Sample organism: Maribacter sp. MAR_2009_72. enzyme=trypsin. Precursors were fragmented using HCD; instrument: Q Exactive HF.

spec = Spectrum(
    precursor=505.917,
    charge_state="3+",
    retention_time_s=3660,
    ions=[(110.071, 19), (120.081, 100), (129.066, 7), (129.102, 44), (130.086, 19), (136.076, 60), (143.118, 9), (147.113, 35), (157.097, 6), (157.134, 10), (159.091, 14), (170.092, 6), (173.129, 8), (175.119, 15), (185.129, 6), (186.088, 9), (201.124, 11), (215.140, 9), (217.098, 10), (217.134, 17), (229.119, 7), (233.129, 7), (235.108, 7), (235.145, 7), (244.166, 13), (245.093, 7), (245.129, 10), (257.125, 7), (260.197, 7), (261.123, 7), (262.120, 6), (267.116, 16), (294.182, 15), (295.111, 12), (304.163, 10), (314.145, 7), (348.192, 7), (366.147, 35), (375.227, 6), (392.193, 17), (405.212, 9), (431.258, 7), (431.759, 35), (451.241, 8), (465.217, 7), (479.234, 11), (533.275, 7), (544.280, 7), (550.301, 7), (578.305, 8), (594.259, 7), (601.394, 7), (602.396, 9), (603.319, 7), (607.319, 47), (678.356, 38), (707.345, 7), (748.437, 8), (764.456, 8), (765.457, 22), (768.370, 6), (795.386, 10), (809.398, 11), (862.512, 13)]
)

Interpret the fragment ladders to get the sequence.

The precursor ion (m/z 505.917, charge 3+) has a neutral mass of 1514.729 Da.

The y ions, taken from the C-terminus, build up from water plus a proton (19.018):
y1 147.113: +128.095 = K
y2 294.182: +147.069 = F
y4 550.301: +256.119 = maybe Q + Q
y5 607.319: +57.018 = G
y6 678.356: +71.037 = A
y7 809.398: +131.042 = M
Taking the last y ion from MH+ leaves 706.34 = an open gap

b series | from N-terminus | start H+ (1.007):
b2 295.111: +294.104 = perhaps F + M(+15.99), or M + Y (order unknown)
b3 366.147: +71.036 = A
b4 479.234: +113.087 = L/I
b5 578.305: +99.071 = V
b6 707.345: +129.040 = E

Putting the steps together: [294.104 Da]ALVEMAG[256.119 Da]FK. This is not a full sequence. L = Leu or Ile.

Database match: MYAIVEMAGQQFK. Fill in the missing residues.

294.104 Da is MY, whose residues add up to 294.104.
256.119 Da is QQ, whose residues add up to 256.117.
The peptide's calculated mass is 1514.726 Da.

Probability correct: 99%
Annotation:
m/z 120.08: imm(F)
m/z 129.07: internal AG
m/z 129.10: y1-H2O
m/z 130.09: y1-NH3
m/z 136.08: imm(Y)
m/z 147.11: y1
m/z 157.13: internal AI-CO
m/z 185.13: internal AI
m/z 186.09: internal GQ
m/z 201.12: internal VE-CO
m/z 229.12: internal VE
m/z 235.11: internal YA
m/z 257.13: internal QQ
m/z 267.12: a2
m/z 294.18: y2
m/z 295.11: b2
m/z 304.16: y5^2
m/z 314.15: internal GQQ
m/z 348.19: internal YAI
m/z 366.15: b3
m/z 405.21: y3-NH3
m/z 451.24: a4
m/z 479.23: b4
m/z 533.28: y4-NH3
m/z 550.30: y4
m/z 578.31: b5
m/z 607.32: y5
m/z 678.36: y6
m/z 707.35: b6
m/z 809.40: y7